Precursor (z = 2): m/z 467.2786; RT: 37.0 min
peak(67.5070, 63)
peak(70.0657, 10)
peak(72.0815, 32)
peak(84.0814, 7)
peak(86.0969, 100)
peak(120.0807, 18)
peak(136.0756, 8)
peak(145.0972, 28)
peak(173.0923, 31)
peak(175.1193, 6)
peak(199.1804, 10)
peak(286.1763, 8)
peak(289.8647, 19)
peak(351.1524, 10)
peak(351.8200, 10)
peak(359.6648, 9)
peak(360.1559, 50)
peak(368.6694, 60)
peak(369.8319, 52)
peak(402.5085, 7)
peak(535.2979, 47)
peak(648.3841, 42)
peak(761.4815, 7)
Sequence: TAIIFVNR [firm, 98%]
Mods: none
Chemical formula: C43H72N12O11
Share of listed intensity explained: 49%
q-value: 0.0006
Source protein: ATP-dependent RNA helicase DBP8 (DBP8, P38719)
Observed mass: 932.543 Da
Order not fixed by the main ion series: T1-A2, F5-N7
Fragment assignments: 86.0969 = imm L/I, 535.2979 = y(4), 648.3841 = y(5), 72.0815 = imm V, 173.0923 = b(2), 145.0972 = a(2), 120.0807 = imm F, 286.1763 = b(3), 175.1193 = y(1)

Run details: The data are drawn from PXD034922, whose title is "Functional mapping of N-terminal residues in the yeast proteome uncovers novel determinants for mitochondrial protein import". The material is from Saccharomyces cerevisiae. Sample conditions: strain: BY4741; material: cells; genotype: MAK3-protein A tagged; treatment: bait Mak3p (NatC); extract: IgG affinity purification of translating ribosomes (sel-TRAP). The protease used was trypsin. The instrument was Q Exactive, and the fragmentation method was HCD.